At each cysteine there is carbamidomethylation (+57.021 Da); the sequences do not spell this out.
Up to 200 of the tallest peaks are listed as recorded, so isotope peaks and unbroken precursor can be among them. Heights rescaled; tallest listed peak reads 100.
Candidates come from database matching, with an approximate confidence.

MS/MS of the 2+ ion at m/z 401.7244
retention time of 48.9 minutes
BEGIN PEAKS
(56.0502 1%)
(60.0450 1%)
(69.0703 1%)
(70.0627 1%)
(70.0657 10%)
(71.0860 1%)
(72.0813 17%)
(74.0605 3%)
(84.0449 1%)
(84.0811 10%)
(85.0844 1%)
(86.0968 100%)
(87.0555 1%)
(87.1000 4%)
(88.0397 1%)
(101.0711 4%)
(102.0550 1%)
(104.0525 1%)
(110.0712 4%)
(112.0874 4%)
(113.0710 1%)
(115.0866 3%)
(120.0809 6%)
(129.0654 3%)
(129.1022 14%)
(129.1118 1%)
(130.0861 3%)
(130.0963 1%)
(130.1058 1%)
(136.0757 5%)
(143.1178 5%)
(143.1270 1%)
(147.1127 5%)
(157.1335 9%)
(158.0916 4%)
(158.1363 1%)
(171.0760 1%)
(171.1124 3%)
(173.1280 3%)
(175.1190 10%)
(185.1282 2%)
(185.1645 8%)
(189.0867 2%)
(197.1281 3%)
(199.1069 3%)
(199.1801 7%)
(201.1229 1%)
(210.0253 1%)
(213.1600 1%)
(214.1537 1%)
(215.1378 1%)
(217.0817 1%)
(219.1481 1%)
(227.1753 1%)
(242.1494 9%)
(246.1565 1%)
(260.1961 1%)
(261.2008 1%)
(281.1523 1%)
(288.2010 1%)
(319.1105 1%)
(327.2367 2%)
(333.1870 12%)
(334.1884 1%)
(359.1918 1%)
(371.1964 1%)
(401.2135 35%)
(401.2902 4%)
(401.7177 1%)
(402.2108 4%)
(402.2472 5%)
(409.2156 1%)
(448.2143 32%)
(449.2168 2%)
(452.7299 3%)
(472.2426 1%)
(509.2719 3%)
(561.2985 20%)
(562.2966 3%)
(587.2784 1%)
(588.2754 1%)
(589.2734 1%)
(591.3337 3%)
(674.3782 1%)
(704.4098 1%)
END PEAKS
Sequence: AGLIDSAR
Confidence: firm
Modified residues: none; Elemental formula: C33H59N11O12; Calculated monoisotopic mass: 801.4345 Da; Mass error: -0.3 ppm; From protein: rRNA biogenesis protein RRP5 (Rrp5, Q9VC94); Position in protein: 1368-1375; Species: Drosophila melanogaster; Neutral mass: 801.434 Da; Order not fixed by the main ion series: A1-G2
Peak identities: {"60.0450": "S immonium", "86.0968": "L/I immonium", "87.1000": "L/I immonium isotope", "88.0397": "D immonium", "101.0711": "a2+", "112.0874": "R-NH3 immonium", "129.0654": "b2+", "129.1118": "R immonium", "143.1178": "int. GL-CO", "158.0916": "y1-NH3+", "171.1124": "int. GL", "175.1190": "y1+", "199.1801": "int. LI-CO", "214.1537": "a3+", "227.1753": "int. LI", "242.1494": "b3+", "246.1565": "y2+", "281.1523": "y5++", "333.1870": "y3+", "334.1884": "y3+ isotope", "448.2143": "y4+", "449.2168": "y4+ isotope", "561.2985": "y5+", "562.2966": "y5+ isotope", "674.3782": "y6+"}

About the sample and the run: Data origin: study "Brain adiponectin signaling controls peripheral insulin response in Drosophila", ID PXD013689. The sample comes from Drosophila melanogaster. Anti-Myc µMACS immunoprecipitation from whole larval lysate, SDS elution, trypsin digestion, nanoLC-MS/MS on EASY-nLC 1000 with Q Exactive Plus; Mascot/Proline identification, spectral-count quantification with an edgeR negative-binomial test. Experimental condition: material: whole larvae lysate; extract: anti-Myc immunoprecipitation. Protein digestion was performed with trypsin.